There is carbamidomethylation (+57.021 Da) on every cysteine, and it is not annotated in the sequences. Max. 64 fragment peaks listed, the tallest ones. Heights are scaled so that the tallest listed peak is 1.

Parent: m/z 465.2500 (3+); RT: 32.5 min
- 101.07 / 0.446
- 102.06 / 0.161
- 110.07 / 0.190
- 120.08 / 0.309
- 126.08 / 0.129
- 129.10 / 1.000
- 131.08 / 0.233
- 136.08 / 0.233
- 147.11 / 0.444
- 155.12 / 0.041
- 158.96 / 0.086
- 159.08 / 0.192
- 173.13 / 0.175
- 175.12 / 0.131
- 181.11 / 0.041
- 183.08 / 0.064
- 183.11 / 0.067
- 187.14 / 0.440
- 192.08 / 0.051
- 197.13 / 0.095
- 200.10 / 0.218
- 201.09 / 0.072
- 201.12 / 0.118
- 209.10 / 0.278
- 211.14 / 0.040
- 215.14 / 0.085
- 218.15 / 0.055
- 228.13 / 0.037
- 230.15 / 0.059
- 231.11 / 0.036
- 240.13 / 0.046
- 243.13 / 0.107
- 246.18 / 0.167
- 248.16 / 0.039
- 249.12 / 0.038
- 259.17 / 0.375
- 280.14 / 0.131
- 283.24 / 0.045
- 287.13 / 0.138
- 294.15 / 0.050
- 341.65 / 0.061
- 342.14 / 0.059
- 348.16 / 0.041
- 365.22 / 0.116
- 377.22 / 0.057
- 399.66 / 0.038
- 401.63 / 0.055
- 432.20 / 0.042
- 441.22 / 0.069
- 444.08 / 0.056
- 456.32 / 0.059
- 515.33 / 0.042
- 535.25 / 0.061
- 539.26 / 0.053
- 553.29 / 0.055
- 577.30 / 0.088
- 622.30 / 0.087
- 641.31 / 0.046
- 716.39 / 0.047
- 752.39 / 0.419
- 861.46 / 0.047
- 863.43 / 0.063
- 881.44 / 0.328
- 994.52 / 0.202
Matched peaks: 147.11 [y1], 218.15 [y2], 365.22 [y3], 183.11 [y3^2+], 752.39 [y7], 881.44 [y8], 441.22 [y8^2+], 994.52 [y9], 201.12 [b2], 129.10 [y1-H2O], 863.43 [y8-H2O], 553.29 [y10-NH3^2+], 173.13 [a2], 287.13 [int(SAQ)], 101.07 [immonium Q], 102.06 [immonium E], 120.08 [immonium F]
Top hit: ISAQLEGSKDFAK
Assignment confidence: high, 99%
Monoisotopic mass: 1392.7249 Da
Precursor mass error: +2.3 ppm
Cleavages seen: 7 of 12
Protein match: Phosphoribosylamine--glycine ligase (purD, A0A0B7GZP3)
Protein positions: 95-107
Neutral mass: 1392.728 Da

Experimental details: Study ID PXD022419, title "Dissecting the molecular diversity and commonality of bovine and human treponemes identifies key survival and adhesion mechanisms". The protease used was trypsin. Acquired on Q Exactive.